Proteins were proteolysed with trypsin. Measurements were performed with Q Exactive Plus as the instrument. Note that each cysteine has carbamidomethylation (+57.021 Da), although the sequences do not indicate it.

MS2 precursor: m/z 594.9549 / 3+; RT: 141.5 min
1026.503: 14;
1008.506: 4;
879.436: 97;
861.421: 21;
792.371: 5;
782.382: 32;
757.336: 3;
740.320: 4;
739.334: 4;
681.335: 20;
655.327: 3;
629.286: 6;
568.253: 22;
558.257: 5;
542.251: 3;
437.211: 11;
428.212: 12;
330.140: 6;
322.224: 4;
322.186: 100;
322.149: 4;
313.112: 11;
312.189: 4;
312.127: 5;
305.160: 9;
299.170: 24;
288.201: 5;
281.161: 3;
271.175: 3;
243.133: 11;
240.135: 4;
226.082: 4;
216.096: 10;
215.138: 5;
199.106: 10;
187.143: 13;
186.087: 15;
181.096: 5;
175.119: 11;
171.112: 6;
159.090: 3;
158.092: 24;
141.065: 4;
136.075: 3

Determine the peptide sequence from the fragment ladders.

With m/z 594.9549 and charge 3+, the precursor has a neutral mass of 1781.843 Da.

The y ions, taken from the C-terminus, build up from water plus a proton (19.018):
y1 175.119: +156.101 = R
y2 322.186: +147.067 = F
y3 437.211: +115.025 = D
y4 568.253: +131.042 = M
y5 681.335: +113.082 = L/I
y6 782.382: +101.047 = T
y7 879.436: +97.054 = P
y8 1026.503: +147.067 = F
End of the y ladder to MH+: 756.35 = an unresolved gap

Series: b; read from: N-terminus; start: a proton (1.007):
b2 186.087: +185.080 = a mass that would fit A + N, or G + Q
b3 299.170: +113.083 = L/I
b4 428.212: +129.042 = E
b5 542.251: +114.039 = N
b6 629.286: +87.035 = S
b7 757.336: +128.050 = Q

From these steps alone: [185.080]LENSQFPTLMDFR. Read L as L or I.

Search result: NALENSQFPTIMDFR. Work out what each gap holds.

185.080 Da is NA, whose residues add up to 185.080.
Peptide mass: 1781.841 Da (calculated).

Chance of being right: 0.99
What each peak is: 158.092 (a2), 171.112 (int(PT-CO)), 175.119 (y1), 181.096 (int(PT-H2O)), 186.087 (b2), 187.143 (int(TI-CO)), 199.106 (int(PT)), 215.138 (int(TI)), 216.096 (int(SQ)), 243.133 (int(LE)), 271.175 (a3), 281.161 (b3-H2O), 299.170 (b3), 305.160 (y2-NH3), 312.127 (int(NSQ-H2O)), 312.189 (int(PTI)), 322.186 (y2), 330.140 (int(NSQ)), 428.212 (b4), 437.211 (y3), 542.251 (b5), 558.257 (int(PTIMD)), 568.253 (y4), 629.286 (b6), 681.335 (y5), 739.334 (b7-H2O), 740.320 (b7-NH3), 757.336 (b7), 782.382 (y6), 861.421 (y7-H2O), 879.436 (y7), 1026.503 (y8)